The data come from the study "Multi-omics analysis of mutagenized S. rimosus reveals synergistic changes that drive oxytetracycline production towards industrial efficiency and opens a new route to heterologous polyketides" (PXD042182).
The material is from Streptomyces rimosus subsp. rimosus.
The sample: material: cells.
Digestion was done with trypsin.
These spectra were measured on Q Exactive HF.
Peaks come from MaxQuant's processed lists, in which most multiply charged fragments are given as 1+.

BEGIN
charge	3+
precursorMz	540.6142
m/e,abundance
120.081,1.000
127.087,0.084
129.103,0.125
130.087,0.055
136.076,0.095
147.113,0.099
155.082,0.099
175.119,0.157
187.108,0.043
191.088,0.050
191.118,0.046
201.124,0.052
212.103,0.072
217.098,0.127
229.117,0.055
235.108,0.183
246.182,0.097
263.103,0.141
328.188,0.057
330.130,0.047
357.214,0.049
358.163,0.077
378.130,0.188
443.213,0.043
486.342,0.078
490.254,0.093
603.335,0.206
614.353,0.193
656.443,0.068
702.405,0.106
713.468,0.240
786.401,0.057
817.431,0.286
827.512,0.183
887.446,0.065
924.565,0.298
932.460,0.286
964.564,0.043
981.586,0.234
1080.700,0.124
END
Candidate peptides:
* GSTAVAFVTGDPVEAAK (high)
Modifications: none
Molecular formula: C71H114N18O25
Precursor mass error: +0.3 ppm
Explained intensity: 29%
Cleavages seen: 4 of 16
Order not shown by the fragments: G1-V8, G10-D11, P12-A16
Annotated peaks: imm F = 120.081, y1-H2O = 129.103, y1-NH3 = 130.087, y1 = 147.113, y2-NH3 = 201.124, y6 = 614.353, y8 = 786.401, y9 = 887.446